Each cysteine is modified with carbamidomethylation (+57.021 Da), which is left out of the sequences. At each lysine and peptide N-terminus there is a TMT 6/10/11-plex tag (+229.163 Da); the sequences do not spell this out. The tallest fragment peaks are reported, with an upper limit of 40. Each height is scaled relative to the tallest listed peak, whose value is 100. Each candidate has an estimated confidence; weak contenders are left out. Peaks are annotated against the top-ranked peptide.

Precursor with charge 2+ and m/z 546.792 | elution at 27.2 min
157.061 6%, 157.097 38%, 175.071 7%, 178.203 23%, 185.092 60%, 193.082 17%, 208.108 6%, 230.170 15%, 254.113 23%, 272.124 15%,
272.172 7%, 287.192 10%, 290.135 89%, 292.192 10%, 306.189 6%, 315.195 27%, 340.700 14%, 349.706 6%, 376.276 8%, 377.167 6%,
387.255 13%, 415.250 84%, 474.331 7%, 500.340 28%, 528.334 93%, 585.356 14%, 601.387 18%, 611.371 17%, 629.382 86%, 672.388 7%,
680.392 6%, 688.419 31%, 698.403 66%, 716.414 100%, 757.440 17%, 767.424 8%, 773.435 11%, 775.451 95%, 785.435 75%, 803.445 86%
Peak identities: internal SP-28 157.097 | y2-18 175.071 | internal SP 185.092 | y2 193.082 | tag ion 230.170 | y3-18 272.124 | b1 287.192 | y3 290.135 | y4 377.167 | a2 387.255 | b2 415.250 | a3 500.340 | b3 528.334 | a4 601.387 | b4-18 611.371 | b4 629.382 | a5 688.419 | b5-18 698.403 | b5 716.414 | a6 775.451 | b6-18 785.435 | b6 803.445
Potential peptides:
* GQLTSSPSS - 0.99
Chemical formula: C42[13C]4H78N11[15N]O18
Bonds covered: 7 of 8
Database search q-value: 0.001
Stretches of unproven order: none

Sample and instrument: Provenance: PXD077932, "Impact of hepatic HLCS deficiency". The sample material stems from Mus musculus. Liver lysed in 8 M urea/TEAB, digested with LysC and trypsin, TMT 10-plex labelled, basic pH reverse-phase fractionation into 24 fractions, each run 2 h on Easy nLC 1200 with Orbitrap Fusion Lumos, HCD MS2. Protease used: trypsin. Fragment spectra were generated by HCD and measured on Orbitrap Fusion Lumos.